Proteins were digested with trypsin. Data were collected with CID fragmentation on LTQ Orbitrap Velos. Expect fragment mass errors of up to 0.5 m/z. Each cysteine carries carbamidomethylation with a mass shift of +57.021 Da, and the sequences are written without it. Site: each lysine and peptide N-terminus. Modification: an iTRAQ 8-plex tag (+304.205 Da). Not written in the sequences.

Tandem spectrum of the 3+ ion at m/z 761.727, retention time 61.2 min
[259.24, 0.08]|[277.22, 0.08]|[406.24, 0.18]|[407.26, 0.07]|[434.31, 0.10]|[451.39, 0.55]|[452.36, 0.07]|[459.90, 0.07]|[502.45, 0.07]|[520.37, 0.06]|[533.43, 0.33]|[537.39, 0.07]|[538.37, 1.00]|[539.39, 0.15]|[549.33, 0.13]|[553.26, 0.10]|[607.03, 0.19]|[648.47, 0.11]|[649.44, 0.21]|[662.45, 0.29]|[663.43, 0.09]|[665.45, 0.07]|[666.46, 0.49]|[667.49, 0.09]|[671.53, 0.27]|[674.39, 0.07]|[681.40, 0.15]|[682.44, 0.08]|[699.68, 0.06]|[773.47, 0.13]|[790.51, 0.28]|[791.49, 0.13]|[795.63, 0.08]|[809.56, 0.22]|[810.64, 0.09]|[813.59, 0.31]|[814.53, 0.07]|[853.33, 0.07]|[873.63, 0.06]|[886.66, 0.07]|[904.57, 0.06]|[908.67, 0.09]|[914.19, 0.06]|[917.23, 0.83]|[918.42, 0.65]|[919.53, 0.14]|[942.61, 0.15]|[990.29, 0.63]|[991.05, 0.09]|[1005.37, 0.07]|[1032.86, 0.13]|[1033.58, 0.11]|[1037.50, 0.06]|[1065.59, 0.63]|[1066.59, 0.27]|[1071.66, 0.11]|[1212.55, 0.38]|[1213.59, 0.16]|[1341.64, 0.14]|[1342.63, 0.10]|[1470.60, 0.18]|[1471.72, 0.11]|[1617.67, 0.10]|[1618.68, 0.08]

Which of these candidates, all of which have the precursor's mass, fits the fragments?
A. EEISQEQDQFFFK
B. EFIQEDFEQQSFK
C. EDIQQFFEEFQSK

Chosen: C (EDIQQFFEEFQSK).

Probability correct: 0.99
Peak annotations:
mz,ion
406.24,a1
434.31,b1
451.39,y1
452.36,y1 isotope
459.90,b5++
520.37,y2-H2O
533.43,b6++
538.37,y2
539.39,y2 isotope
549.33,b2
607.03,b7++
648.47,y3-H2O
649.44,y3-NH3
662.45,b3
663.43,b3 isotope
666.46,y3
667.49,y3 isotope
671.53,b8++
674.39,y8-H2O++
773.47,b4-NH3
790.51,b4
791.49,b4 isotope
809.56,b10++
813.59,y4
814.53,y4 isotope
873.63,b11++
917.23,b12++
942.61,y5
1065.59,b6
1066.59,b6 isotope
1071.66,y6
1212.55,b7
1213.59,b7 isotope
1341.64,b8
1342.63,b8 isotope
1470.60,b9
1471.72,b9 isotope
1617.67,b10
1618.68,b10 isotope